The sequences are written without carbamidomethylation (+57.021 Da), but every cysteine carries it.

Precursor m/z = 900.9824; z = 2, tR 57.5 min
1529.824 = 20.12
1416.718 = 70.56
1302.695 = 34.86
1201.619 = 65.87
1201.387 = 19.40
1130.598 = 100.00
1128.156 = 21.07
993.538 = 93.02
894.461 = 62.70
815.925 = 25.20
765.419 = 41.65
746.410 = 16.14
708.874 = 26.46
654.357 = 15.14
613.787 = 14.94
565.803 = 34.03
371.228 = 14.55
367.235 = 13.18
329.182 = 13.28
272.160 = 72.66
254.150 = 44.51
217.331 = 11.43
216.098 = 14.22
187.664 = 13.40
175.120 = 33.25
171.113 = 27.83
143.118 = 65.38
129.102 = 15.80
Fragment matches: 175.120 y1, 765.419 y6, 894.461 y7, 993.538 y8, 1130.598 y9, 565.803 y9^2, 1201.619 y10, 1302.695 y11, 1416.718 y12, 708.874 y12^2, 1529.824 y13, 815.925 y14^2, 171.113 b2, 272.160 b3, 254.150 b3-18, 367.235 b4-18, 654.357 b7-17, 143.118 a2, 216.098 internal-NT, 329.182 internal-TIN
Sequence: GITINTAHVEYNSLIR
Conf.: confident, 99%
Not ruled out: nothing close
Chemical formula: C79H129N23O25 | Calculated mass: 1799.9530 Da | Precursor error: -1.5 ppm | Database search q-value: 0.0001 | Residues whose order the peaks leave open: G1-I2, Y11-I15

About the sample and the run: Proteolytic enzyme: trypsin. Recorded with HCD fragmentation (instrument: Q Exactive).